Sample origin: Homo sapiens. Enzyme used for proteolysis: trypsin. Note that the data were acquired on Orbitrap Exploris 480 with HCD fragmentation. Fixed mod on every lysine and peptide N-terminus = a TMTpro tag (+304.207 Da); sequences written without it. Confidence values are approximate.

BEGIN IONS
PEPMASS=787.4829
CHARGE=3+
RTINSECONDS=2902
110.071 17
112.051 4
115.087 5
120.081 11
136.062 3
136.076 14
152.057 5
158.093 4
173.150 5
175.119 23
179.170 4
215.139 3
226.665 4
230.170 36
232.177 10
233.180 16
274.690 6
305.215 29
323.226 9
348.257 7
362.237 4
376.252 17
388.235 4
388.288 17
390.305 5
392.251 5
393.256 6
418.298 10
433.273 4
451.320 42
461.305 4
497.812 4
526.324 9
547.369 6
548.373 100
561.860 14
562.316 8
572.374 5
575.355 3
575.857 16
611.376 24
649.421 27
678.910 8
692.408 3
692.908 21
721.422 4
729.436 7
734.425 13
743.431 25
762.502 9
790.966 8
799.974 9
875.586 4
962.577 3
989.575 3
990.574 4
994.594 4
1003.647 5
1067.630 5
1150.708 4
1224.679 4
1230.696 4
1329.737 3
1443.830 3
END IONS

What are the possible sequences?
  AGEKGVAYTLLTPK (very strong)

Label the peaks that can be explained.
Imm-Y (136.076), internal-TL (215.139), y2^2 (274.690), tag ion (305.215), a1 (348.257), b1 (376.252), b2 (433.273), y1 (451.320), b4^2 (497.812), b5^2 (526.324), y2 (548.373), b3 (562.316), b6^2 (575.857), b7^2 (611.376), y3 (649.421), b8^2 (692.908), b9-18^2 (734.425), b9^2 (743.431), y4 (762.502), b10-18^2 (790.966), b10^2 (799.974), y5 (875.586), b6 (1150.708)

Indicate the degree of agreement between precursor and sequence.
The computed m/z is 787.4838; the error is therefore -1.2 ppm.